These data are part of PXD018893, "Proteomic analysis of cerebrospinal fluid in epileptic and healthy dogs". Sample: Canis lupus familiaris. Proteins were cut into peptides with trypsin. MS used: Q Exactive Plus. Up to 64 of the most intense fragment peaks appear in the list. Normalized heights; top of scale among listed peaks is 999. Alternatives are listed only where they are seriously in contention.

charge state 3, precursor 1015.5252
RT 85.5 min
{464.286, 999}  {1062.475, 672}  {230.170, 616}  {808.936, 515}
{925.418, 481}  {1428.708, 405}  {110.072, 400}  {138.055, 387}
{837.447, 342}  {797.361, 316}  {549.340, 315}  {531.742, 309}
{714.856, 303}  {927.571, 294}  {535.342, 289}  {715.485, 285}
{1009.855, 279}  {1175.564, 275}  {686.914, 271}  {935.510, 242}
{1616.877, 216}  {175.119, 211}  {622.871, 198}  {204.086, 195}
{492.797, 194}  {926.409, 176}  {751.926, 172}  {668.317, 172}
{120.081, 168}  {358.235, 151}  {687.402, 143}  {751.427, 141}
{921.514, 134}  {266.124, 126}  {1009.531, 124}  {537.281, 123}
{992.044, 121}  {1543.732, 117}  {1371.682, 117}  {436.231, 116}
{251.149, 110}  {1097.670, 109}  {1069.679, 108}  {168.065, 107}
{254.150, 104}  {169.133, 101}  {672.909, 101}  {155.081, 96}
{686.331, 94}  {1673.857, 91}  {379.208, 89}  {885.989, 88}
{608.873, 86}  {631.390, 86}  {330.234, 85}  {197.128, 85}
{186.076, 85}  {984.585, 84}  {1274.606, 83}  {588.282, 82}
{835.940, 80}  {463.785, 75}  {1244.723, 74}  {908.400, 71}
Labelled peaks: 175.119 y1, 379.208 y3, 436.231 y4, 537.281 y5, 668.317 y6, 797.361 y7, 925.418 y8, 1062.475 y9, 531.742 y9^2, 1175.564 y10, 588.282 y10^2, 1371.682 y12, 1428.708 y13, 714.856 y13^2, 1543.732 y14, 715.485 b2, 927.571 b4, 464.286 b4^2, 984.585 b5, 492.797 b5^2, 1097.670 b6, 549.340 b6^2, 1244.723 b7, 622.871 b7^2, 751.427 b9^2, 1616.877 b10, 808.936 b10^2, 837.447 b11^2, 935.510 b13^2, 992.044 b14^2, 908.400 y8-NH3, 330.234 a1, 1069.679 a6, 1009.531 precursor-H2O^3, 1009.855 precursor-NH3^3, 155.081 GP internal, 169.133 PV-CO internal, 197.128 PV internal, 251.149 IH internal, 254.150 GPV internal, 266.124 HQ internal, 110.072 imm H, 120.081 imm F, 230.170 tag ion, 751.926 b9^2 M+1
Likeliest peptide: [TMT6plex]-QK[TMT6plex]PDGIFQEDGPVIHQEMTGGFR
Confidence: 0.99
Modifications: a TMT 6/10/11-plex tag on the N-terminus and a TMT 6/10/11-plex tag on K2 | Monoisotopic mass: 3043.5591 Da | Error: -1.8 ppm | Bond coverage: 17 of 22 | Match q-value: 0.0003 | Precursor neutral mass: 3043.554 Da | Stretches of unproven order: Q1-K2, P3-D4, Q8-E9, P12-V13, G21-F22